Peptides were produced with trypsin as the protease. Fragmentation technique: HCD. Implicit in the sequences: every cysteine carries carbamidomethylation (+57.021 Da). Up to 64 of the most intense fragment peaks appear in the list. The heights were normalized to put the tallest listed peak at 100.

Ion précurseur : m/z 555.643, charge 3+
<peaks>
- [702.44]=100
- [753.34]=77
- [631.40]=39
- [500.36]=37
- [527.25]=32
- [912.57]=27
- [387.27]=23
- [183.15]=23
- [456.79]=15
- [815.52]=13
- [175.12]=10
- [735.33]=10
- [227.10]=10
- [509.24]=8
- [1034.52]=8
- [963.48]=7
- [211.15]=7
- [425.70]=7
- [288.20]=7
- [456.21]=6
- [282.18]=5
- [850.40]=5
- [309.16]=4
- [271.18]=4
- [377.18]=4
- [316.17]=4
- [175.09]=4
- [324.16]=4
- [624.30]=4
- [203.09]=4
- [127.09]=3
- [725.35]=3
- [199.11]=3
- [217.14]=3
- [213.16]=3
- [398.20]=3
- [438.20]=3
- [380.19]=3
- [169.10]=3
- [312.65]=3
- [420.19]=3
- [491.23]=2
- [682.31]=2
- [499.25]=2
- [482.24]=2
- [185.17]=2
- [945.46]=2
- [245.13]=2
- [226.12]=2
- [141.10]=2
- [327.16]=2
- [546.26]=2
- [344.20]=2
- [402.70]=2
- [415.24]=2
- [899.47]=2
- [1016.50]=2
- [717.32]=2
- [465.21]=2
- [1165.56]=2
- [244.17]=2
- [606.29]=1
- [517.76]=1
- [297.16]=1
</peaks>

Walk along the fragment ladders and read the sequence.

The neutral mass calculated from the precursor m/z 555.643 and charge 3+ is 1663.907 Da.

y series, C-terminal end first, starting from the mass of water plus a proton (19.018):
y1 175.12: +156.10 = R
y2 288.20: +113.08 = L/I
y3 387.27: +99.07 = V
y4 500.36: +113.09 = L/I
y5 631.40: +131.04 = M
y6 702.44: +71.04 = A
y7 815.52: +113.08 = L/I
y8 912.57: +97.05 = P
Between the last y ion and the whole peptide (MH+): 752.34 = an unassigned stretch

b ions in order from the N-terminus, measured from a proton (1.007):
b2 169.10: +168.09 = a gap that could be A + P
b ion 297.16: +128.06 = a gap that could be Q, or A + G
b ion 398.20: +101.04 = T
b ion 527.25: +129.05 = E
b ion 624.30: +97.05 = P
b ion 753.34: +129.04 = E
b ion 850.40: +97.06 = P
b ion 963.48: +113.08 = L/I
b ion 1034.52: +71.04 = A
b ion 1165.56: +131.04 = M

What the steps support is [168.09][128.06]TEPEPLAMLVLR; they leave the rest open. L stands for leucine or isoleucine, which have the same mass.

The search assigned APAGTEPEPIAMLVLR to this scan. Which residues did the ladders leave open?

- AP: calculated 168.090, observed 168.09
- AG: calculated 128.059, observed 128.06
The whole peptide comes to 1663.897 Da, against 1663.907 measured.

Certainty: 90%
Runners-up: PAAGTEPEPIAMLVLR, 10%
Ions assigned (best match): 175.12 is y1+; 288.20 is y2+; 387.27 is y3+; 500.36 is y4+; 631.40 is y5+; 702.44 is y6+; 815.52 is y7+; 912.57 is y8+; 456.79 is y8++; 169.10 is b2+; 297.16 is b4+; 398.20 is b5+; 527.25 is b6+; 624.30 is b7+; 753.34 is b8+; 850.40 is b9+; 963.48 is b10+; 1034.52 is b11+; 1165.56 is b12+; 271.18 is y2-NH3+; 380.19 is b5-H2O+; 509.24 is b6-H2O+; 606.29 is b7-H2O+; 735.33 is b8-H2O+; 945.46 is b10-H2O+; 1016.50 is b11-H2O+; 141.10 is a2+; 725.35 is a8+; 175.09 is internal AM-CO; 183.15 is internal PI-CO; 185.17 is internal LV-CO; 199.11 is internal EP-CO; 203.09 is internal AM; 211.15 is internal PI; 213.16 is internal LV; 217.14 is internal ML-CO; 226.12 is internal PAG; 227.10 is internal EP; 245.13 is internal ML; 282.18 is internal PIA; 316.17 is internal IAM; 324.16 is internal PEP; 327.16 is internal PAGT; 344.20 is internal MLV; 415.24 is internal AMLV; 456.21 is internal PAGTE